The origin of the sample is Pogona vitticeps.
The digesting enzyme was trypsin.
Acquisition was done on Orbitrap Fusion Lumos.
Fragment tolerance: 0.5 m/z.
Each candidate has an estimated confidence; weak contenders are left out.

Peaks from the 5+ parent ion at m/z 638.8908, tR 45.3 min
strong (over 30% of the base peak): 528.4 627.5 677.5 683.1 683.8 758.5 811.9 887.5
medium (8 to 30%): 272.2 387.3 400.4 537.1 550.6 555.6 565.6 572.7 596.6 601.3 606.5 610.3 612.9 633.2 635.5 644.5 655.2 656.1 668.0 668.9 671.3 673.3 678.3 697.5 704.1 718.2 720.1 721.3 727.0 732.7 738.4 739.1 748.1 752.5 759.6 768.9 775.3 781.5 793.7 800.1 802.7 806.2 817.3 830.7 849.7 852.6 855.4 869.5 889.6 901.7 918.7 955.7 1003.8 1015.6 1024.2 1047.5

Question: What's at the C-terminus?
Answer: R (arginine).

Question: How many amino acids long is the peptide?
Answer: It has 27 residues.

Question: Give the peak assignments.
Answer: 272.2 [y2], 400.4 [y3], 528.4 [y4], 627.5 [y5], 758.5 [y6], 887.5 [y7], 1047.5 [y8], 555.6 [b9++], 918.7 [b16++], 1024.2 [b18++], 683.1 [b18+++], 811.9 [b21+++], 869.5 [y7-H2O], 635.5 [precursor-H2O^5], 759.6 [y6 isotope]

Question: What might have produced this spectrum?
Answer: HC(cam)DARPLMQAEKPDEGPNPC(cam)EMVQQPR 99%